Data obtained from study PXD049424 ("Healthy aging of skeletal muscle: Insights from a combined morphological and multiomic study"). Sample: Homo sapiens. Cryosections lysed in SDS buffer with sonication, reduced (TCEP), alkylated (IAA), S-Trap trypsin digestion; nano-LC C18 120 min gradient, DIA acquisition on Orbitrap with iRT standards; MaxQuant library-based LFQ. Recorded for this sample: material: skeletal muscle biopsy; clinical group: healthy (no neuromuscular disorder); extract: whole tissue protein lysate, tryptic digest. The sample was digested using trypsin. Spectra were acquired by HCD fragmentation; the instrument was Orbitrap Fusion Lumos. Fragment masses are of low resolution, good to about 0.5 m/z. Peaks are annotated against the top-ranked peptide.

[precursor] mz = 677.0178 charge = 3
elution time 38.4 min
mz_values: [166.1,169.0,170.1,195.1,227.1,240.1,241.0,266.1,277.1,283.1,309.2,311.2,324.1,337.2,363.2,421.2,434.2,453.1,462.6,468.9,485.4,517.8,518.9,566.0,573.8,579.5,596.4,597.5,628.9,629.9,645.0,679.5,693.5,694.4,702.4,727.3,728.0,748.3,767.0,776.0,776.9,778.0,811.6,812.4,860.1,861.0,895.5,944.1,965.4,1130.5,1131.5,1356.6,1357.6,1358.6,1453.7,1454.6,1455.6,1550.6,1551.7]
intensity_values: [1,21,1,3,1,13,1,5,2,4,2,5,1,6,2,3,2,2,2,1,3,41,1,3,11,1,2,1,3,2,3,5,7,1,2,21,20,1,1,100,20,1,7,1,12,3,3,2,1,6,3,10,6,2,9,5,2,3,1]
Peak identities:
  748.3 y_6
  1130.5 y_9
  566.0 y_9^2
  1356.6 y_11
  1453.7 y_12
  727.3 y_12^2
  485.4 y_12^3
  1550.6 y_13
  776.0 y_13^2
  517.8 y_13^3
  811.6 y_14^2
  860.1 y_15^2
  573.8 y_15^3
  895.5 y_16^2
  240.1 b_3
  311.2 b_4
  337.2 b_8^2
  277.1 y_2-H2O
  283.1 a_4
  1131.5 y_9 M+1
  1357.6 y_11 M+1
  1454.6 y_12 M+1
  1551.7 y_13 M+1
Best match: AAPAPAPPPEPERPKEVEF
Chance of being right: 0.99
Lower-ranked matches: none found
Calculated monoisotopic mass: 2028.0316 Da | Share of listed intensity explained: 68% | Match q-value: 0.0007 | Protein: Myosin light chain 3 (MYL3, P08590) | Residues: 19-37 | Organism: Homo sapiens | Observed mass: 2028.032 Da | Specificity: one end was not made by the enzyme